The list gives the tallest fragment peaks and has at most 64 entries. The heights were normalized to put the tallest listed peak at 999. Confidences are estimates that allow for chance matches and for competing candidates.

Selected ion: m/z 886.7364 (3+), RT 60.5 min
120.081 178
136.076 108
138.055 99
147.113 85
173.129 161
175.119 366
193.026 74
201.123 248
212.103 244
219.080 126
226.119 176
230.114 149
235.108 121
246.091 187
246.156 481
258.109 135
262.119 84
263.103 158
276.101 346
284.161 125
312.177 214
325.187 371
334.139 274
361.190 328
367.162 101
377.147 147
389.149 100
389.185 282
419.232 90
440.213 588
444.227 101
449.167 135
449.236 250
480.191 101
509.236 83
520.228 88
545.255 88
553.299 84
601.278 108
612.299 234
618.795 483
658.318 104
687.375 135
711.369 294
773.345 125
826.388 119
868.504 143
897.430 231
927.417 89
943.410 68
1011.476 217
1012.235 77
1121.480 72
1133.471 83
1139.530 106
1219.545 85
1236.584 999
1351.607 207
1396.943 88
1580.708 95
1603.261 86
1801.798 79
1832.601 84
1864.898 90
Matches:
* LSTQDFNMAADIDPQNADVYHHR - very high, 99%
Modifications: none | Formula: C113H168N34O39S | Matched intensity: 58% | Bonds covered: 13 of 22 | Protein: Mitochondrial import receptor subunit TOM70 (TOMM70, O94826) | Residues: 385-407 | Neutral mass: 2657.187 Da | Residues whose order the peaks leave open: L1-S2, T3-D5, F6-I12
Annotated peaks: 120.081 (immonium F), 136.076 (immonium Y), 173.129 (a2), 175.119 (y1), 201.123 (b2), 212.103 (int TQ-H2O), 226.119 (int PQ), 230.114 (int TQ), 235.108 (int DF-CO), 246.091 (int NM), 258.109 (int AAD), 262.119 (int FN), 263.103 (int DF), 284.161 (b3-H2O), 312.177 (y2), 377.147 (int DFN), 389.149 (int MAAD), 440.213 (y7-H2O^2), 449.236 (y3), 545.255 (b5), 612.299 (y4), 618.795 (y10^2), 711.369 (y5), 826.388 (y6), 897.430 (y7), 1011.476 (y8), 1139.530 (y9), 1236.584 (y10), 1351.607 (y11)

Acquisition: Organism(s): Homo sapiens. Sample conditions: clinical group: histologically normal; time: adult; material: urinary bladder; extract: basic reversed-phase peptide fractionation; method: basic reversed-phase fractionation, LTQ Orbitrap Elite; fraction: 08. The experiment used HCD for fragmentation.